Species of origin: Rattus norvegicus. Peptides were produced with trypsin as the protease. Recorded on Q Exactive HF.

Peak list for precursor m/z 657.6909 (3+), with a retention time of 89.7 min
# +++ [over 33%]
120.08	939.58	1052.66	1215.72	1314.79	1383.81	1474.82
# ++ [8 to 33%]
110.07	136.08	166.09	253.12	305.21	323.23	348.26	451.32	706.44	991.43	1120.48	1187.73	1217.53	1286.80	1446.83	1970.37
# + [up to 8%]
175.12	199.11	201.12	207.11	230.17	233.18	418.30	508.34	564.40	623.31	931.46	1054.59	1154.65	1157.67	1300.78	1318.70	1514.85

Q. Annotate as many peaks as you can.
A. 120.08 (imm F) | 136.08 (imm Y) | 166.09 (y1) | 201.12 (internal-IS) | 253.12 (y2) | 305.21 (intact tag) | 939.58 (b3) | 1052.66 (b4) | 1187.73 (a5) | 1215.72 (b5) | 1286.80 (a6) | 1314.79 (b6) | 1446.83 (a7) | 1474.82 (b7)

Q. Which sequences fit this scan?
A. [TMTpro]-K[TMTpro]SDIYVC[Carbamidomethyl]MISF (near certain, 99%)

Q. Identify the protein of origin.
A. Rab GDP dissociation inhibitor beta (Gdi2, P50399), residues 329 to 339.

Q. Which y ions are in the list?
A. y1 and y2.

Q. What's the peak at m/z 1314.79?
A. You are looking at b6 at m/z 1314.79, which corresponds to the first 6 residues (KSDIYV), charge 1+.

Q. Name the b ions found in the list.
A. b3, b4, b5, b6 and b7.